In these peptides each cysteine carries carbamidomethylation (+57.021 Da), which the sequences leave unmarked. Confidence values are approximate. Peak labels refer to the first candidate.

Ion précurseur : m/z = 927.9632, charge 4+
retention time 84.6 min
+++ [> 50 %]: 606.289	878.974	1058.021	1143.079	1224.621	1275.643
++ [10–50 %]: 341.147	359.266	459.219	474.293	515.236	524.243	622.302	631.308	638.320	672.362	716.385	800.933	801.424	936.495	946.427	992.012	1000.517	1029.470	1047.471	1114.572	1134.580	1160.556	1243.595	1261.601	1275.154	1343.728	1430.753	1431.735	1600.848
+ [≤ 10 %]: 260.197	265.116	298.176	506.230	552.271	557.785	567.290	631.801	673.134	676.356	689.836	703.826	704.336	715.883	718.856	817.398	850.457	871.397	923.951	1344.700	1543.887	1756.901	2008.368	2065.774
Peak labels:
y2: 260.197
y3: 359.266
y4: 474.293
y6: 676.356
y12: 1343.728
y12 2+: 672.362
y13: 1430.753
y13 2+: 715.883
y15: 1600.848
y15 2+: 800.933
y16 2+: 850.457
y17 2+: 878.974
y18 2+: 936.495
y19 2+: 1000.517
y20 2+: 1058.021
y21 2+: 1114.572
y22 2+: 1143.079
y23 2+: 1224.621
y24 2+: 1275.154
b5: 459.219
b6: 606.289
b9: 817.398
b10: 946.427
b11: 1047.471
b11 2+: 524.243
b12: 1160.556
b13: 1261.601
b13 2+: 631.308
y19-NH3 2+: 992.012
y22-NH3 2+: 1134.580
b11-H2O: 1029.470
b11-H2O 2+: 515.236
b13-H2O: 1243.595
b13-H2O 2+: 622.302
b14-H2O 2+: 703.826
b14-NH3 2+: 704.336
int TY: 265.116
int ISP: 298.176
int PGGE: 341.147
y13 2+ isotope: 716.385
Assignment: ASDGKFPGGETLTYGLDQDGVGISPSKQNLSDDVIK - almost certain, 99%
Molecular formula: C160H254N42O59
Bond coverage: 21 of 35
Protein's organism: Bacillus subtilis
Precursor neutral mass: 3707.824 Da
Order not fixed by the main ion series: A1-K5, P7-G9, G22-I23, P25-L30, S31-D32, I35-K36

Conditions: Species in the dataset: Escherichia coli and Bacillus subtilis subsp. subtilis 6051-HGW. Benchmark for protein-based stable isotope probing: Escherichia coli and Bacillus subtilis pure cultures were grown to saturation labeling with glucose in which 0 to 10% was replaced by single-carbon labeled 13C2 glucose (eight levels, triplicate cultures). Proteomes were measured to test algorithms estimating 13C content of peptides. Sample conditions: strain: ATCC 6051; material: cells; medium: Bacillus minimal medium with glucose; treatment: glucose-2-13C labeling; dose: 0% 13C2 glucose (natural abundance). The protein sample was treated with trypsin for digestion. Acquired on Q Exactive Plus with HCD.